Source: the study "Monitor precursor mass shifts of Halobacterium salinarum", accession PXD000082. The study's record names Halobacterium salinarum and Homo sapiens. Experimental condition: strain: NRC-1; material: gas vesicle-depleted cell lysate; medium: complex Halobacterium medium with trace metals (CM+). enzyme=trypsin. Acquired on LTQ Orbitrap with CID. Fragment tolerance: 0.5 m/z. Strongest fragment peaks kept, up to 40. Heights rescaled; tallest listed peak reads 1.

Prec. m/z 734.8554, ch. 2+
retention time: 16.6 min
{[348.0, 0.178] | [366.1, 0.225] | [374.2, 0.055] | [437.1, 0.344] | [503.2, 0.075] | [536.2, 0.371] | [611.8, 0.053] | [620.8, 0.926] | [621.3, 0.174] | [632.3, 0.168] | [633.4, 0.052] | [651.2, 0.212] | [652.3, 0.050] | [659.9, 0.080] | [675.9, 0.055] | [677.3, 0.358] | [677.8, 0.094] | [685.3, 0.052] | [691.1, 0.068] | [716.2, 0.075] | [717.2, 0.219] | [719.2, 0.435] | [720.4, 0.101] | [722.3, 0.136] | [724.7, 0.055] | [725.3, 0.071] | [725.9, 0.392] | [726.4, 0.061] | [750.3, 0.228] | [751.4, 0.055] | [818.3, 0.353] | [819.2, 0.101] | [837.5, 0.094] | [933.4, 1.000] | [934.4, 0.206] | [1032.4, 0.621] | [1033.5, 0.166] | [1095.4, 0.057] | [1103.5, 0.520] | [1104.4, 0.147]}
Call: DLHAVDVSEEQAR - 0.99
Modifications: none | Elemental formula: C60H97N19O24 | Theoretical neutral mass: 1467.6954 Da | Cleavages seen: 10 of 12 | Protein match: Probable branched-chain amino acid dehydrogenaseE1 component alpha subunit (oxdhA2, A0A510N7Z6) | Residues: 9-21 | Organism: Halobacterium salinarum | Precursor neutral mass: 1467.696 Da | Residues whose order the peaks leave open: Q11-R13
Annotation:
348.0	b3-H2O+
366.1	b3+
374.2	y3+
437.1	b4+
503.2	y4+
536.2	b5+
611.8	y11-H2O++
620.8	y11++
632.3	y5+
633.4	y5+ isotope
651.2	b6+
652.3	b6+ isotope
677.3	y12++
719.2	y6+
720.4	y6+ isotope
722.3	a7+
725.9	precursor-H2O++
750.3	b7+
751.4	b7+ isotope
818.3	y7+
819.2	y7+ isotope
837.5	b8+
933.4	y8+
934.4	y8+ isotope
1032.4	y9+
1033.5	y9+ isotope
1095.4	b10+
1103.5	y10+
1104.4	y10+ isotope